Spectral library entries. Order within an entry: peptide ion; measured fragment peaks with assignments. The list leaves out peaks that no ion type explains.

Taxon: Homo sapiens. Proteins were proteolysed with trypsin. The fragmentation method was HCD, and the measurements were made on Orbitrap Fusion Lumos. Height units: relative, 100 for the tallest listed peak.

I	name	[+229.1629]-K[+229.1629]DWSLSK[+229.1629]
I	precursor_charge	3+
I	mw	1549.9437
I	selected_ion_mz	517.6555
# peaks
230.170 Th, 100 whole tag
351.732 Th, 81 b(2)++
376.276 Th, 48 y(1)
463.308 Th, 23 y(2)
488.286 Th, 19 b(4)++
544.826 Th, 11 b(5)++
663.423 Th, 14 y(4)
849.498 Th, 24 y(5)
Certainty: 99%

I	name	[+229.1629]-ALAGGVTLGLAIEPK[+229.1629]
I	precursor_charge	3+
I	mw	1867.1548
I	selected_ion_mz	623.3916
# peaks
230.170 Th, 19 whole tag
376.276 Th, 23 y(1)
473.330 Th, 100 y(2)
599.373 Th, 20 b(5)
602.372 Th, 24 y(3)
698.442 Th, 28 b(6)
715.453 Th, 25 y(4)
768.483 Th, 18 y(5)-H2O
781.479 Th, 19 b(7)-H2O
786.494 Th, 14 y(5)
799.490 Th, 32 b(7)
912.571 Th, 7 b(8)
956.599 Th, 7 y(7)
969.595 Th, 50 b(9)
1153.713 Th, 6 b(11)
Certainty: 99%

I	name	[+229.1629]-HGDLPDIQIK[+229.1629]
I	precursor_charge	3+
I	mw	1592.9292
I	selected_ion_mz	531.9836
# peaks
185.092 Th, 5 internal PD-CO
213.087 Th, 41 internal PD
230.170 Th, 21 whole tag
242.150 Th, 4 internal IQ
270.143 Th, 23 b(3)++
326.172 Th, 7 internal DLP
326.685 Th, 14 b(4)++
367.230 Th, 10 b(1)
375.212 Th, 5 b(5)++
376.277 Th, 94 y(1)
423.720 Th, 4 b(6)-H2O++
432.725 Th, 45 b(6)++
454.231 Th, 5 internal PDIQ
489.361 Th, 86 y(2)
539.279 Th, 100 b(3)
599.406 Th, 6 y(3)-H2O
600.393 Th, 28 y(3)-NH3
617.419 Th, 46 y(3)
624.367 Th, 8 a(4)
652.362 Th, 79 b(4)
730.503 Th, 8 y(4)
828.502 Th, 6 y(5)-NH3
845.531 Th, 9 y(5)
864.441 Th, 87 b(6)
949.531 Th, 3 a(7)
977.524 Th, 14 b(7)
1105.579 Th, 4 b(8)
Certainty: 99%

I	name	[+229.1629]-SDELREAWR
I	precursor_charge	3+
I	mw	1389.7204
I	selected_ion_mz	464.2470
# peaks
158.093 Th, 17 y(1)-NH3
159.092 Th, 28 imm(W)
175.119 Th, 76 y(1)
230.170 Th, 97 whole tag
361.198 Th, 12 y(2)
415.735 Th, 89 b(5)++
432.231 Th, 93 b(2)
480.256 Th, 55 b(6)++
515.771 Th, 16 b(7)++
533.278 Th, 26 a(3)
543.267 Th, 12 b(3)-H2O
561.274 Th, 100 b(3)
674.357 Th, 13 b(4)
700.350 Th, 25 y(5)-NH3
813.430 Th, 15 b(5)-NH3
Certainty: 99%